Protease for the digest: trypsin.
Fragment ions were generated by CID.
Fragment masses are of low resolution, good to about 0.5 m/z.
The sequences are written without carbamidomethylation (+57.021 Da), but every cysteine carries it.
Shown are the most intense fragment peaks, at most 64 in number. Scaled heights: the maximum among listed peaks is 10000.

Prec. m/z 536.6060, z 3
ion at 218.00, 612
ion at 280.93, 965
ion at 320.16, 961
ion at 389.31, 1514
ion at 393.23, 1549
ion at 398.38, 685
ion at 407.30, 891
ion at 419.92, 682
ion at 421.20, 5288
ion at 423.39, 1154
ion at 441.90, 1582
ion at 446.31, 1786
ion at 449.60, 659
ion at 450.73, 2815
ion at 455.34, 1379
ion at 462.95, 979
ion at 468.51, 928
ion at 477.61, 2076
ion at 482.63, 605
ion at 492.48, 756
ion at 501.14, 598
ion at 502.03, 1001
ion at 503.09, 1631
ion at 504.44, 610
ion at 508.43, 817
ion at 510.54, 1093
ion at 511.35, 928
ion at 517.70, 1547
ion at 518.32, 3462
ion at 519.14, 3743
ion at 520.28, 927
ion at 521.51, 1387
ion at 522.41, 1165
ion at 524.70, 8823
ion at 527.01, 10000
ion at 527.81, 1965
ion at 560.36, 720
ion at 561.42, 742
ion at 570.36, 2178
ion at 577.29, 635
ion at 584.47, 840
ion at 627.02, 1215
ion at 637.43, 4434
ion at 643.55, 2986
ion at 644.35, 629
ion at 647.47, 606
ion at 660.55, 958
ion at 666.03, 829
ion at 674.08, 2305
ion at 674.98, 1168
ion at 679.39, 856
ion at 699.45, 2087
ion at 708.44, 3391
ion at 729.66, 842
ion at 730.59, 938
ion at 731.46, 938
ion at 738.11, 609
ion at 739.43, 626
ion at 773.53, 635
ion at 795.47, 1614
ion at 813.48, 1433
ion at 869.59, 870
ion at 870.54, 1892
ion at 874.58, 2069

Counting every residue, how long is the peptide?
A total of 14 residues.

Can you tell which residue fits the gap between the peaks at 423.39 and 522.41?
Gap 99.02: valine (V), residue mass 99.07.

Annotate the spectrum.
- 423.39: y(3)
- 522.41: y(4)
- 637.43: y(5)
- 708.44: y(6)
- 795.47: y(7)
- 577.29: y(10)++
- 570.36: b(5)
- 699.45: b(6)
- 813.48: b(7)
- 407.30: b(7)++
- 450.73: b(8)++
- 731.46: b(13)++
- 504.44: y(4)-H2O
- 441.90: b(8)-H2O++
- 584.47: b(11)-H2O++
- 666.03: b(12)-H2O++
- 455.34: b(4) or y(8)++

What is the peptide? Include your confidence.
NRLADENSADVYLK
Posterior probability: 99%

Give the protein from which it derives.
Cysteine synthase (cysK, P37887), residues 21 to 34.